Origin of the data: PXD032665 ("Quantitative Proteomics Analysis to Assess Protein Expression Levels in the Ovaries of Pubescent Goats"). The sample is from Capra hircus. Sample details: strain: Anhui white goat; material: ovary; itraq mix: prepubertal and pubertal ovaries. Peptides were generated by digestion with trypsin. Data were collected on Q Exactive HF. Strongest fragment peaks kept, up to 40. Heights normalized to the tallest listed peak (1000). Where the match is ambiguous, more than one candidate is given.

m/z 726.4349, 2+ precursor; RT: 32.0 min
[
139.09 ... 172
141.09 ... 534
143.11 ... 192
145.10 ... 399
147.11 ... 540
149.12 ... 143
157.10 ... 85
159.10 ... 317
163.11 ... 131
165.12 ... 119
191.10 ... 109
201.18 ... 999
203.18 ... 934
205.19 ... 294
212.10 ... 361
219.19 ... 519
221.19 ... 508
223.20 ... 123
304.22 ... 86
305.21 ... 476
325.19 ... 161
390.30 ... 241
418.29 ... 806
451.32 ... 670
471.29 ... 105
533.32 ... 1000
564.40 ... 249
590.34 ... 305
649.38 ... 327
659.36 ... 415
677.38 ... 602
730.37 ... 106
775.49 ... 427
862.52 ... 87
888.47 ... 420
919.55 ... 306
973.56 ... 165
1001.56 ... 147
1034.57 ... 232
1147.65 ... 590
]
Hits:
1) (+304.21)-IDGSPNLK(+304.21) - very high, 99%
Formula: C50[13C]14H110N16[15N]2O19 | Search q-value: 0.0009 | Precursor neutral mass: 1450.855 Da | Order taken from the database: P5-N6
Marked peaks:
533.32: b2
418.29: b1
451.32: y1
677.38: b4
305.21: whole tag
775.49: y4
888.47: b6
659.36: b4-H2O
212.10: internal PN
649.38: a4
919.55: y6
590.34: b3
564.40: y2
390.30: a1
1034.57: y7
973.56: a7
325.19: internal PNL
1001.56: b7
862.52: y5